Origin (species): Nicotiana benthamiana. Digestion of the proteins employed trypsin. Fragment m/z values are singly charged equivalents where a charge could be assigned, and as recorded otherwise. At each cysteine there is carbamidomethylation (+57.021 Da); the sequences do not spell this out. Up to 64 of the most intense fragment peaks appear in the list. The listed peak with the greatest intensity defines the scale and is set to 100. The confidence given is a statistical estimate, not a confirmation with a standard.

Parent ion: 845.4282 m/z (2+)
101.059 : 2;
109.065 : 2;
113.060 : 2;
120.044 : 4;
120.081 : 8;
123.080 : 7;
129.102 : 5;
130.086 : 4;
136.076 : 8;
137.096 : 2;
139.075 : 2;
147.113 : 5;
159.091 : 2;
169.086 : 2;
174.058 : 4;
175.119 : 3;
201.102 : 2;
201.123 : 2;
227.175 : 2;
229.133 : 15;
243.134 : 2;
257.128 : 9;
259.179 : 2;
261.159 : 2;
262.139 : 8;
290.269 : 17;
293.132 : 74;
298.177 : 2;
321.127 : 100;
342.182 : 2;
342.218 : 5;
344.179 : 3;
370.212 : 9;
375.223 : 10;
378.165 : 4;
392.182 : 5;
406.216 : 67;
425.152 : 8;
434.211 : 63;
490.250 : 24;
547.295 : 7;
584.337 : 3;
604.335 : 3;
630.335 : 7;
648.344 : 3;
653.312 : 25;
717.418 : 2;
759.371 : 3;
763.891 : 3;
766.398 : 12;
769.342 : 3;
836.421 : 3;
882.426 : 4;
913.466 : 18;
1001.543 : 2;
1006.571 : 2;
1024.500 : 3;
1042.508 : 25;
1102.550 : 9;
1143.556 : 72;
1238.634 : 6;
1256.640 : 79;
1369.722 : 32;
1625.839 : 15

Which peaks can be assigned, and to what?
ion	m/z
b2	321.127
y10	1256.640
a2	293.132
y9	1143.556
a3	406.216
b3	434.211
y11	1369.722
y5	653.312
y8	1042.508
y4	490.250
y7	913.466
y6	766.398
y3	375.223
b2-CH4SO	257.128
b3-CH4SO	370.212
y2	262.139
imm(Y)	136.076
imm(F)	120.081
b5-H2O	630.335
b4	547.295
y10-H2O	1238.634
y1-H2O	129.102
int(IYD)	392.182
y1	147.113
b1	174.058
int(TEF)	378.165
y1-NH3	130.086
b5	648.344
y8-H2O	1024.500
int(LTE)	344.179
b6-H2O	759.371
precursor-H2O²⁺	836.421
int(FL)	261.159
int(LL)	227.175

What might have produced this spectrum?
[Delta:H(2)C(2)]-M[Oxidation]FLLTEFIYDLDK, probability 0.90

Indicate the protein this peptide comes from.
SUN domain-containing protein 3-like (LOC104247462, A0A1U7YF70, Nicotiana sylvestris), residues 395 to 407; it is shared, with other genes numbering 2.

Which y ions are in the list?
y1, y2, y3, y4, y5, y6, y7, y8, y9, y10 and y11.